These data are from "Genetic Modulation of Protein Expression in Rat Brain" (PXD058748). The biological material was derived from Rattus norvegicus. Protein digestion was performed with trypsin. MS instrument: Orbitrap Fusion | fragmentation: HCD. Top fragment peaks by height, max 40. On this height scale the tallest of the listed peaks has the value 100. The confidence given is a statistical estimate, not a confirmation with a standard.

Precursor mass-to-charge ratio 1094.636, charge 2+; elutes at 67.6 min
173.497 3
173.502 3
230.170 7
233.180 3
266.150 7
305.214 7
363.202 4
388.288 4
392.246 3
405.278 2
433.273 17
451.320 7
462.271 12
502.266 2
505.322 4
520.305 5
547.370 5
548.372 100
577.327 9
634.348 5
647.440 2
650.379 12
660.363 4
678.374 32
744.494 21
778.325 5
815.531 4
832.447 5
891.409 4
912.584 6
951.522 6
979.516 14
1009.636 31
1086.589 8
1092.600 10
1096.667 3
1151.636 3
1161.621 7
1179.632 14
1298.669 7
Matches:
1) (+304.21)-QSGTPGFLSPPAPVPK(+304.21) 0.99
Mods: a TMTpro tag on the N-terminus and a TMTpro tag on K16
Elemental formula: C89[13C]14H164N20[15N]4O27
Intensity explained: 85%
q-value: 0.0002
Observed mass: 2187.257 Da
Order not shown by the fragments: P5-G6
Marked peaks:
173.497 3 n/a
173.502 3 n/a
230.170 7 n/a
233.180 3 n/a
266.150 7 int(PPA)
305.214 7 cleaved tag
363.202 4 int(PPAP)
388.288 4 n/a
392.246 3 n/a
405.278 2 a1
433.273 17 b1
451.320 7 y1
462.271 12 int(PPAPV)
502.266 2 int(PGFLS)
505.322 4 n/a
520.305 5 b2
547.370 5 n/a
548.372 100 y2
577.327 9 b3
634.348 5 n/a
647.440 2 y3
650.379 12 a4
660.363 4 b4-H2O
678.374 32 b4
744.494 21 y4
778.325 5 n/a
815.531 4 y5
832.447 5 b6
891.409 4 n/a
912.584 6 y6
951.522 6 a7
979.516 14 b7
1009.636 31 y7
1086.589 8 n/a
1092.600 10 b8
1096.667 3 y8
1151.636 3 a9
1161.621 7 b9-H2O
1179.632 14 b9
1298.669 7 n/a